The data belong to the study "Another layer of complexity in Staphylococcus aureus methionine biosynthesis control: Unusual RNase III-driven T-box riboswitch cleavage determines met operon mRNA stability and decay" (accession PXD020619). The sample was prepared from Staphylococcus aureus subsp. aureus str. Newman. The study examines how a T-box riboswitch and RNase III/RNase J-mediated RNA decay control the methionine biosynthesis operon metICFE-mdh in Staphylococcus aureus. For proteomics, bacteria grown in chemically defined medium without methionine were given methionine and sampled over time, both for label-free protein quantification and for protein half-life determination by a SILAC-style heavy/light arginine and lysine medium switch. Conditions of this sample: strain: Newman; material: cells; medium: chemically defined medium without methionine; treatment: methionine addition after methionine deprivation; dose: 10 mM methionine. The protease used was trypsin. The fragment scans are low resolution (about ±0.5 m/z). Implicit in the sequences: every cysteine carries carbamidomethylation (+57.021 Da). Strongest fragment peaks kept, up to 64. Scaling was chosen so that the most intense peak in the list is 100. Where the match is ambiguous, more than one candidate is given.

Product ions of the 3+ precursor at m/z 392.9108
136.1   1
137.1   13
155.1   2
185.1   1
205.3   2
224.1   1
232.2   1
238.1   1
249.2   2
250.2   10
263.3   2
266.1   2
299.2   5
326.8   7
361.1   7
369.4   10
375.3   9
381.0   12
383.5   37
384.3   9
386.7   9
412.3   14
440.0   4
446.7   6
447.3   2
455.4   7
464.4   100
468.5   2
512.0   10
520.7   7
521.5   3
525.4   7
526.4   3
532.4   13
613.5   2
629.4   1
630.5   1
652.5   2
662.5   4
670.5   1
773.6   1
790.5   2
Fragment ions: 137.1 = y1-H2O; 250.2 = b2; 299.2 = y3; 326.8 = b5++; 369.4 = b3-H2O; 383.5 = b6++; 412.3 = y4; 440.0 = b7++; 455.4 = y8-H2O++; 464.4 = y8++; 512.0 = b9++; 525.4 = y5; 526.4 = y5 13C; 532.4 = y9++; 662.5 = y6; 790.5 = y7
Match: LK(+8.01)HQHIIGSK(+8.01)
Confidence in the match: 0.99
Molecular formula: C40[13C]12H89N13[15N]4O13
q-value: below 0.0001
Protein's organism: Staphylococcus aureus
Neutral mass: 1175.711 Da
Residues whose order the peaks leave open: G8-S9